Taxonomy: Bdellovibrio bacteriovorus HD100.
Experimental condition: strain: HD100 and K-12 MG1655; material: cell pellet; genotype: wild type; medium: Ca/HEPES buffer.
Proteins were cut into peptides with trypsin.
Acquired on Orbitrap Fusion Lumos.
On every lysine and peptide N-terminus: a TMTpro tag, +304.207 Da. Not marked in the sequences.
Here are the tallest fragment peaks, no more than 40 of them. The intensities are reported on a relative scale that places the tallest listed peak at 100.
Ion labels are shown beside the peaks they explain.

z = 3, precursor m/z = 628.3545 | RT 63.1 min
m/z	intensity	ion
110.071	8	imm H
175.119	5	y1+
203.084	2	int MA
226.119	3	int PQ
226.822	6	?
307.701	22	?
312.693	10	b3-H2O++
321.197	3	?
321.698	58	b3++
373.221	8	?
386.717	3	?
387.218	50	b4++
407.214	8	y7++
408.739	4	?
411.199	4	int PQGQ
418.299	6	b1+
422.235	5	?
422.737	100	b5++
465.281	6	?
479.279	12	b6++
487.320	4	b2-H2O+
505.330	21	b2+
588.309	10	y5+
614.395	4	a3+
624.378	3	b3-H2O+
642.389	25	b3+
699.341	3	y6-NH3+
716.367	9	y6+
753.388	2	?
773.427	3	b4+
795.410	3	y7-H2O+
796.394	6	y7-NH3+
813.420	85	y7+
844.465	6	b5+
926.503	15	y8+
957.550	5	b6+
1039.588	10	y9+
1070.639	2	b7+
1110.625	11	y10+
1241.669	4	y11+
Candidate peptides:
  ISHMALLPQGQVER (99%)
Molecular formula: C76[13C]7H140N22[15N]2O23S; Error: -0.1 ppm; Intensity explained: 89%; Bond coverage: 10 of 13; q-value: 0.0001; Residues the ladder does not order: G10-E13